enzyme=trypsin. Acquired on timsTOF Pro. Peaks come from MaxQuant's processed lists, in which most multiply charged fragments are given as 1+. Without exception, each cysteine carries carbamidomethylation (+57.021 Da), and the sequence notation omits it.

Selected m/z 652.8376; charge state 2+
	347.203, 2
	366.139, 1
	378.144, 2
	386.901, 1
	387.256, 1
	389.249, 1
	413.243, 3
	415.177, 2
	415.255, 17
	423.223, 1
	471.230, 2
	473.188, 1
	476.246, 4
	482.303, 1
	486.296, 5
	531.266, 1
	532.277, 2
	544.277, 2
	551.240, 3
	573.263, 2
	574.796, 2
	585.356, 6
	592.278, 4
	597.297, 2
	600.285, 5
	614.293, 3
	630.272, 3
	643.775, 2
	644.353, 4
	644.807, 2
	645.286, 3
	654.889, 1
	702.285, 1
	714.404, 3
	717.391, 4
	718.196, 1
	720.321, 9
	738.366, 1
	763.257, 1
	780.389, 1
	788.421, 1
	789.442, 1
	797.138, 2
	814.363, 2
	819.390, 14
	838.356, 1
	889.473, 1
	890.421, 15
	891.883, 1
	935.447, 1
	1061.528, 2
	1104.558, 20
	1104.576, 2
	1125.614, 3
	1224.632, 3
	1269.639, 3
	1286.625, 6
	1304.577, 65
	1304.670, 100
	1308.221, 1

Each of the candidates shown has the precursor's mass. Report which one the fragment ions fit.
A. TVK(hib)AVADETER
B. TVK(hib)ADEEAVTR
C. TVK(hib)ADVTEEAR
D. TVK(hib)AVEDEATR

Selected: D, TVK(hib)AVEDEATR. The number of matched b and y ions is 7 for A, 5 for B, 5 for C and 10 for D.

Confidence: 0.90
Fragment assignments:
347.203: y3
387.256: a3
415.255: b3
471.230: b8-NH3^2
473.188: VEDE internal
476.246: y4
486.296: b4
544.277: y9-NH3^2
573.263: y5-H2O
585.356: b5
714.404: b6
720.321: y6
819.390: y7
890.421: y8
1104.558: y9
1304.670: p